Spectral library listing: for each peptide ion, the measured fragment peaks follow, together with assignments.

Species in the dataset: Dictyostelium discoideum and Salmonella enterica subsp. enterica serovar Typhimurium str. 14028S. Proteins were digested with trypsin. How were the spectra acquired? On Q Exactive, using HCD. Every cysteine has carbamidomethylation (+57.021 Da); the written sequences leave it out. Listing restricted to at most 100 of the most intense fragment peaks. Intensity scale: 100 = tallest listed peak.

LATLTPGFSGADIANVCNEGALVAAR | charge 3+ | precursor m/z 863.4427
	mass=110.07, height=7
	mass=120.08, height=15 "Imm-F"
	mass=125.90, height=7
	mass=129.10, height=24
	mass=136.08, height=48
	mass=141.65, height=6
	mass=147.11, height=12
	mass=155.08, height=7 "PG internal"
	mass=175.12, height=31 "y1"
	mass=185.13, height=10 "b2"
	mass=186.12, height=7
	mass=187.14, height=6 "TL-CO internal"
	mass=201.12, height=10
	mass=215.14, height=8 "TL internal"
	mass=223.68, height=8
	mass=226.08, height=7
	mass=242.15, height=7 "GAL internal"
	mass=243.11, height=24
	mass=246.15, height=9 "y2"
	mass=258.14, height=7
	mass=268.16, height=27 "b3-H2O"
	mass=286.18, height=25 "b3"
	mass=298.14, height=6
	mass=298.18, height=8
	mass=302.15, height=8 "PGF internal"
	mass=317.19, height=41 "y3"
	mass=331.12, height=7
	mass=340.33, height=6
	mass=340.37, height=6
	mass=356.76, height=8
	mass=369.21, height=28 "LTPG internal"
	mass=381.25, height=8 "b4-H2O"
	mass=393.25, height=7
	mass=411.26, height=11
	mass=416.26, height=25 "y4"
	mass=437.28, height=9
	mass=472.31, height=6
	mass=482.30, height=41 "b5-H2O"
	mass=500.31, height=8 "b5"
	mass=518.23, height=7
	mass=529.34, height=24 "y5"
	mass=548.31, height=6
	mass=632.27, height=49
	mass=657.40, height=59 "y7"
	mass=658.39, height=10
	mass=727.31, height=7
	mass=733.31, height=7
	mass=745.34, height=9
	mass=786.45, height=10 "y8"
	mass=846.38, height=8
	mass=869.43, height=7
	mass=900.48, height=35 "y9"
	mass=931.43, height=9
	mass=1029.50, height=24
	mass=1030.48, height=10
	mass=1036.49, height=11 "y21-NH3²⁺"
	mass=1045.50, height=14
	mass=1060.52, height=100 "y10"
	mass=1139.56, height=9
	mass=1140.55, height=9
	mass=1159.56, height=14
	mass=1160.58, height=10
	mass=1273.61, height=12
	mass=2446.64, height=8
	mass=2626.21, height=8
Confidence: confident, 99%

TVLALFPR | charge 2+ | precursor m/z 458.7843
	mass=100.08, height=2
	mass=101.06, height=2
	mass=101.07, height=6
	mass=102.06, height=19
	mass=102.09, height=12
	mass=106.38, height=1
	mass=111.04, height=7
	mass=113.10, height=4
	mass=115.09, height=2
	mass=119.05, height=9
	mass=120.08, height=10 "Imm-F"
	mass=123.12, height=13
	mass=123.84, height=1
	mass=128.11, height=7
	mass=129.05, height=10
	mass=129.10, height=9
	mass=129.46, height=1
	mass=130.05, height=8
	mass=130.09, height=2
	mass=133.09, height=31
	mass=136.08, height=2
	mass=143.09, height=2
	mass=143.12, height=2
	mass=147.06, height=2
	mass=147.11, height=2
	mass=149.02, height=2
	mass=156.11, height=1
	mass=157.13, height=7 "LA-CO internal"
	mass=158.04, height=2
	mass=158.09, height=4 "y1-NH3"
	mass=159.11, height=2
	mass=170.06, height=1
	mass=173.11, height=2
	mass=173.13, height=100 "a2"
	mass=173.14, height=3
	mass=175.12, height=21 "y1"
	mass=177.11, height=8
	mass=183.11, height=3 "b2-H2O"
	mass=184.13, height=3
	mass=185.13, height=6 "LA internal"
	mass=187.14, height=3
	mass=197.13, height=6
	mass=199.18, height=3
	mass=200.14, height=3
	mass=201.12, height=42 "b2"
	mass=201.14, height=3
	mass=202.11, height=8
	mass=215.14, height=2
	mass=217.14, height=2
	mass=227.17, height=2
	mass=229.12, height=2
	mass=234.18, height=3
	mass=241.08, height=7
	mass=255.14, height=13 "y2-NH3"
	mass=260.19, height=2
	mass=269.08, height=10
	mass=271.18, height=6
	mass=272.17, height=7 "y2"
	mass=284.18, height=2
	mass=284.68, height=2
	mass=285.18, height=2
	mass=287.09, height=8
	mass=288.20, height=9
	mass=298.21, height=3 "LAL internal"
	mass=299.06, height=2
	mass=302.20, height=7
	mass=314.20, height=3 "b3"
	mass=326.72, height=1
	mass=364.15, height=2
	mass=372.18, height=2
	mass=384.71, height=3
	mass=401.29, height=19
	mass=402.21, height=2 "y3-NH3"
	mass=408.20, height=3
	mass=415.90, height=2
	mass=419.24, height=9 "y3"
	mass=440.22, height=10
	mass=449.23, height=3
	mass=467.76, height=1
	mass=497.19, height=3
	mass=499.28, height=2
	mass=516.31, height=56
	mass=532.21, height=10
	mass=532.32, height=21 "y4"
	mass=603.36, height=37 "y5"
	mass=629.40, height=22
	mass=630.39, height=6
	mass=707.34, height=2
	mass=716.32, height=3
	mass=716.44, height=84 "y6"
	mass=730.41, height=2
	mass=732.31, height=2
Confidence: confident, 99%